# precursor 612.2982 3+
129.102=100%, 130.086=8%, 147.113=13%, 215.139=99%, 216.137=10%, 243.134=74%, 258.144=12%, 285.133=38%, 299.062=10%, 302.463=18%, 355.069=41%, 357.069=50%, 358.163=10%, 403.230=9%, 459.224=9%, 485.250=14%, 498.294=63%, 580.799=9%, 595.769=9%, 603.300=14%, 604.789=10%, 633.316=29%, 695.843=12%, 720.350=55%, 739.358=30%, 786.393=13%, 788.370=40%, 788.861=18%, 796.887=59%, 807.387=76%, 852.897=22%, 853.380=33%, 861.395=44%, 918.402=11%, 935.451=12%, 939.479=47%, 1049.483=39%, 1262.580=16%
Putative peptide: IEDSKNVNQSSTEQQK [high]
Monoisotopic mass: 1833.8704 Da
Matched intensity: 67%
Cleavages seen: 12 of 15
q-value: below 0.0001
Organism: Nasonia vitripennis
Observed mass: 1833.873 Da
Order taken from the database: N6-V7, T12-E13
Interpreted peaks:
147.113,y(1)
403.230,y(3)
633.316,y(5)
720.350,y(6)
807.387,y(7)
935.451,y(8)
1049.483,y(9)
1262.580,y(11)
695.843,y(12)++
739.358,y(13)++
796.887,y(14)++
861.395,y(15)++
243.134,b(2)
358.163,b(3)
786.393,b(7)
129.102,y(1)-H2O
130.086,y(1)-NH3
258.144,y(2)-NH3
918.402,y(8)-NH3
459.224,y(8)-H2O++
788.370,y(14)-NH3++
852.897,y(15)-NH3++
215.139,a(2)

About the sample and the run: Source organism: Nasonia vitripennis. The peptides result from digestion with trypsin. Run on Q Exactive HF.